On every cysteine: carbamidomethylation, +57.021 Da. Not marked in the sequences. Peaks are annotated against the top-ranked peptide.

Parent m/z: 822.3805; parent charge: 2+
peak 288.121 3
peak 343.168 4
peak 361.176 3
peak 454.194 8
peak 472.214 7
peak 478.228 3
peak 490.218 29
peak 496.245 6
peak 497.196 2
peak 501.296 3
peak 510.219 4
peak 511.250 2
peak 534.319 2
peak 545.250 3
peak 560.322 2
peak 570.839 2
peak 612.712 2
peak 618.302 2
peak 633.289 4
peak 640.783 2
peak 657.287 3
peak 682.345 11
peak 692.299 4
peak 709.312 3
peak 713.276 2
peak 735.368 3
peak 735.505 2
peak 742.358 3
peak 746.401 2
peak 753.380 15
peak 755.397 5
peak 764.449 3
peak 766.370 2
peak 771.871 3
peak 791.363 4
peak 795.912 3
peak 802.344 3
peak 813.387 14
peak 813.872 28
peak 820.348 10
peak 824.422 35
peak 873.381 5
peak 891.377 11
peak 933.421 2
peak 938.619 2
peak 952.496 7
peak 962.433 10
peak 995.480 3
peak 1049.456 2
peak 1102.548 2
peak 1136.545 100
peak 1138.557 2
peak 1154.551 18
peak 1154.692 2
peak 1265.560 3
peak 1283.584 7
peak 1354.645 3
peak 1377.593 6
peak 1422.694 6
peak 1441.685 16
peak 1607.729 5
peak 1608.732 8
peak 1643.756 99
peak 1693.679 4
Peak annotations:
m/z 1136.545: y10-H2O+
m/z 824.422: y8+
m/z 490.218: b5+
m/z 813.872: p-NH3++
m/z 1154.551: y10+
m/z 1441.685: y13+
m/z 753.380: y7+
m/z 813.387: p-H2O++
m/z 682.345: y6+
m/z 891.377: b8+
m/z 820.348: b7+
m/z 962.433: b9+
m/z 472.214: b5-H2O+
m/z 1283.584: y11+
m/z 952.496: y9+
m/z 496.245: y4+
m/z 873.381: b8-H2O+
m/z 692.299: b6+
m/z 343.168: b4-H2O+
m/z 633.289: y11-H2O++
m/z 361.176: b4+
m/z 771.871: y14++
m/z 288.121: int. SAE
m/z 478.228: y4-H2O+
m/z 735.368: y7-H2O+
m/z 802.344: b7-H2O+
m/z 1265.560: y11-H2O+
m/z 1354.645: y12+
m/z 1049.456: b10+
Best match: TTSAEW(ox)QAASVEYGK
Probability correct: 90%
Elemental formula: C71H106N18O27 | Calculated monoisotopic mass: 1642.7475 Da | Share of listed intensity explained: 64% | Cleavages seen: 11 of 14 | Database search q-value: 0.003 | Protein: Uncharacterized protein (AM587_10013894, W2LLH2) | Precursor neutral mass: 1642.746 Da | Residues the ladder does not order: E12-K15

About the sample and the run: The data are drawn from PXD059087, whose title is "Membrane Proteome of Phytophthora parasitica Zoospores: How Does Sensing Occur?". The sample was prepared from Phytophthora nicotianae. Sample conditions: material: zoospore flagella membrane fraction; time: zoospore stage; medium: V8 liquid medium, then 2% water agar for 7 days, zoospores released in water; extract: membrane-enriched (Mem-PER), SDS-PAGE gel band in-gel tryptic digest. Proteolytic enzyme: trypsin. Which instrument? timsTOF Pro.